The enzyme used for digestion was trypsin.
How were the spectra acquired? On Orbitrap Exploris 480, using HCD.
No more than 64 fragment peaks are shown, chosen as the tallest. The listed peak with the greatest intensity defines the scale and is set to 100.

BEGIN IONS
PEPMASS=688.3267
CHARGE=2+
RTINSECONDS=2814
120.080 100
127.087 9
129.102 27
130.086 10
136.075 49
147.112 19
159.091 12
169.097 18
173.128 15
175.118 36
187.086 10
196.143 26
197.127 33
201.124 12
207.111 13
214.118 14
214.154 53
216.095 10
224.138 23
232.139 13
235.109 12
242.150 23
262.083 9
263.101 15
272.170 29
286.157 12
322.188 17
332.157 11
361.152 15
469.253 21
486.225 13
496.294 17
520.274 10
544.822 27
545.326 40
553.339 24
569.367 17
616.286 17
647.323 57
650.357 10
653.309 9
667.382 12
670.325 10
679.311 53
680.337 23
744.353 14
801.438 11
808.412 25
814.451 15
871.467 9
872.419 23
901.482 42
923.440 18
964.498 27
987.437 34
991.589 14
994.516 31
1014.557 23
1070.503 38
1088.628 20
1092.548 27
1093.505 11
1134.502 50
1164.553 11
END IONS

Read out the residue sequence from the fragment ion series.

Precursor (2+) at m/z 688.3267: neutral mass 1374.639 Da.

Series: y; read from: C-terminus; start: water plus a proton (19.018):
y1 175.118: +156.100 = R
y2 322.188: +147.070 = F
y3 469.253: +147.065 = F
y4 616.286: +147.033 = M(+15.99)
y5 744.353: +128.067 = Q
y6 872.419: +128.066 = Q
y7 987.437: +115.018 = D
y8 1134.502: +147.065 = F
Beyond the last y ion, up to the whole peptide (MH+): 241.14 = tentatively L/I + Q, order unknown

So far the sequence reads [241.14 Da]FDQQM(ox)FFR, with masses in place of the unread parts.

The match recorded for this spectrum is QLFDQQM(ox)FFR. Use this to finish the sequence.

Gap 241.14 -> QL (241.143)
Total: 1374.639 Da calculated, 1374.639 Da from the precursor.

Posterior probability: 99%
Fragment matches: y1 175.118, y2 322.188, y3 469.253, y4 616.286, y5 744.353, y6 872.419, y7 987.437, y8 1134.502, b2 242.150, y6-CH4SO 808.412, y7-CH4SO 923.440, y8-CH4SO 1070.503, b2-H2O 224.138, a2 214.154, precursor-H2O 2+ 679.311, imm(F) 120.080